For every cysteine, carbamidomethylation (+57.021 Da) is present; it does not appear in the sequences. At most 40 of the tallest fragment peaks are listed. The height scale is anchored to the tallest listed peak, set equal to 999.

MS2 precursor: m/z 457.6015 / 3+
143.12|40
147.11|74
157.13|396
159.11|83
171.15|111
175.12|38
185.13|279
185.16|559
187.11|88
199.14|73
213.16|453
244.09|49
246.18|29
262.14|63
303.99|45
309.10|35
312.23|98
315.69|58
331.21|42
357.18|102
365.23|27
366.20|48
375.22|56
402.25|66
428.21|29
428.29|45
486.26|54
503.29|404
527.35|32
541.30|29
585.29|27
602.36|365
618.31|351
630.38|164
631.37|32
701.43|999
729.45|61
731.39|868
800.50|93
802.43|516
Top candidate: AISTPIITAQLDK [fairly high, 90%]
PTMs: none
Molecular formula: C61H107N15O20
Precursor mass error: +0.7 ppm
Matched intensity: 19%
Bonds covered: 5 of 12
Order not shown by the fragments: A1-I2, S3-A9
Ions assigned: 503.29 y4 | 157.13 a2 | 185.13 b2 | 147.11 y1 | 262.14 y2 | 375.22 y3 | 486.26 y4-NH3

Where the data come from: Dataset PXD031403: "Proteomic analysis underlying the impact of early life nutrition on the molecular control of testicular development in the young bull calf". Organism(s): Bos taurus. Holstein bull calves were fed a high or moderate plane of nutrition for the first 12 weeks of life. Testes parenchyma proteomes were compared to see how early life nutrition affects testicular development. Experimental condition: material: testes parenchyma. Proteolysis was carried out with trypsin. Instrument: Q Exactive (fragmentation by HCD).